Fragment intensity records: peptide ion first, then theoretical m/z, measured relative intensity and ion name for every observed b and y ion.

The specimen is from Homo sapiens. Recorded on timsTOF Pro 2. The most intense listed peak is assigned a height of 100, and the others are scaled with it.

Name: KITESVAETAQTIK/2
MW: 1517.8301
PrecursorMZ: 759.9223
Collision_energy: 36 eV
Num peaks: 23
260.197 57 y2
343.234 63 b3
361.245 19 y3
472.277 90 b4
489.303 49 y4
559.309 37 b5
560.340 76 y5
658.377 64 b6
661.388 31 y6
729.414 38 b7
790.430 9 y7
858.457 42 b8
861.468 100 y8
959.504 30 b9
960.536 20 y9
1030.542 44 b10
1047.568 74 y10
1158.600 38 b11
1176.611 37 y11
1259.648 21 b12
1277.658 31 y12
1372.732 42 b13
1390.742 27 y13

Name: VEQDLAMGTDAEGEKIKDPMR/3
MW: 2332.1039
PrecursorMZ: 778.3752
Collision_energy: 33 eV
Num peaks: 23
357.177 34 b3
403.212 66 y3
472.204 51 b4
518.239 19 y4
537.292 67 y9^2+
585.288 49 b5
601.814 46 y10^2+
637.332 70 y11^2+
646.334 62 y5
656.325 78 b6
759.418 58 y6
773.880 94 y14^2+
787.365 54 b7
839.400 75 y15^2+
844.396 48 b16^2+
874.919 100 y16^2+
887.513 47 y7
931.461 52 y17^2+
988.974 78 y18^2+
1053.004 64 y19^2+
1073.577 40 y9
1117.525 44 y20^2+
1131.499 61 b11

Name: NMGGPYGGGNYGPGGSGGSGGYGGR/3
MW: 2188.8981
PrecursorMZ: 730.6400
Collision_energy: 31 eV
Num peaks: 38
246.091 43 b2
289.162 38 y3
303.112 31 b3
360.134 30 b4
427.691 37 y10^2+
452.225 33 y4
456.202 24 y11^2+
457.186 27 b5
484.713 40 y12^2+
509.247 23 y5
533.239 100 y13^2+
561.750 46 y14^2+
566.268 28 y6
620.250 23 b6
643.281 81 y15^2+
653.300 24 y7
677.271 45 b7
700.303 37 y16^2+
710.322 31 y8
734.293 30 b8
757.324 35 y18^2+
767.343 39 y9
785.835 41 y19^2+
791.314 21 b9
854.375 38 y10
905.357 29 b10
911.397 38 y11
915.893 25 y21^2+
944.404 42 y22^2+
968.418 31 y12
972.915 42 y23^2+
1065.471 18 y13
1068.420 32 b11
1122.492 49 y14
1125.442 27 b12
1279.516 13 b14
1336.537 19 b15
1423.570 16 b16

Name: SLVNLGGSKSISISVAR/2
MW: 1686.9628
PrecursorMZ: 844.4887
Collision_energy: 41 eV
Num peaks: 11
300.192 74 b3
414.235 100 b4
527.319 79 b5
545.341 83 y5
632.373 73 y6
745.457 61 y7
832.489 52 y8
1047.616 59 y10
1056.605 15 b11
1104.637 50 y11
1161.659 95 y12

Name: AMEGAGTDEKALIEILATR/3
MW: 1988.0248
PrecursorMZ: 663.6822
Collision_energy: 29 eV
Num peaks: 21
332.127 48 b3
347.204 41 y3
460.288 34 y4
531.232 63 b11^2+
573.372 41 y5
587.774 50 b12^2+
644.316 66 b13^2+
686.396 54 y12^2+
702.414 25 y6
708.837 44 b14^2+
733.282 44 b8
736.920 54 y13^2+
765.379 46 b15^2+
765.430 18 y14^2+
800.949 55 y15^2+
815.499 44 y7
829.460 68 y16^2+
893.981 100 y17^2+
928.583 42 y8
1061.457 45 b11
1174.541 7 b12

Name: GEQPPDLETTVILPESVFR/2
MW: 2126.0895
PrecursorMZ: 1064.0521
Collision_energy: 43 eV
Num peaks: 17
322.187 42 y2
508.288 31 y4
734.383 100 y6
737.346 37 b7
847.467 54 y7
866.389 16 b8
960.551 12 y8
967.437 12 b9
1059.620 23 y9
1068.484 13 b10
1160.667 34 y10
1167.553 17 b11
1261.715 12 y11
1280.637 35 b12
1390.758 18 y12
1393.721 14 b13
1503.842 14 y13

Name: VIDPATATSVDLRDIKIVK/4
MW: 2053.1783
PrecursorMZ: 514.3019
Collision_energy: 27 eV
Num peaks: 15
328.187 43 b3
492.832 70 y8^2+
496.277 58 b5
550.345 84 y9^2+
600.444 49 y5
643.396 100 y11^2+
668.361 91 b7
670.364 45 b13^2+
693.919 39 y12^2+
769.409 37 b8
779.962 47 y14^2+
815.480 58 y15^2+
864.007 55 y16^2+
1070.536 51 b11
1183.620 39 b12

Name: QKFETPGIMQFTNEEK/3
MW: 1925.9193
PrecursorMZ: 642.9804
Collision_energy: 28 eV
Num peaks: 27
276.155 37 y2
384.182 48 y6^2+
394.701 45 b7^2+
405.198 59 y3
448.211 61 y7^2+
451.243 76 b8^2+
513.732 68 y8^2+
516.763 70 b9^2+
519.241 27 y4
580.792 44 b10^2+
620.289 100 y5
634.320 39 b5
647.311 41 y11^2+
654.326 64 b11^2+
697.835 70 y12^2+
704.850 57 b12^2+
731.372 18 b6
767.357 71 y6
788.394 44 b7
895.416 70 y7
901.478 47 b8
1026.456 63 y8
1032.518 50 b9
1139.540 21 y9
1160.577 7 b10
1196.562 16 y10
1293.614 21 y11

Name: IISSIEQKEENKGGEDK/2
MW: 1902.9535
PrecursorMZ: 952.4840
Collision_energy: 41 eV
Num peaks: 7
262.140 42 y2
448.204 100 y4
505.225 80 y5
514.324 64 b5
771.425 68 b7
899.520 93 b8
1005.448 73 y9

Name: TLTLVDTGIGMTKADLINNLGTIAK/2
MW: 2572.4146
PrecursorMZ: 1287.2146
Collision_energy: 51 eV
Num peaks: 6
316.187 84 b3
801.435 41 b8
830.473 100 y8
914.519 32 b9
1171.668 15 y11
1242.705 78 y12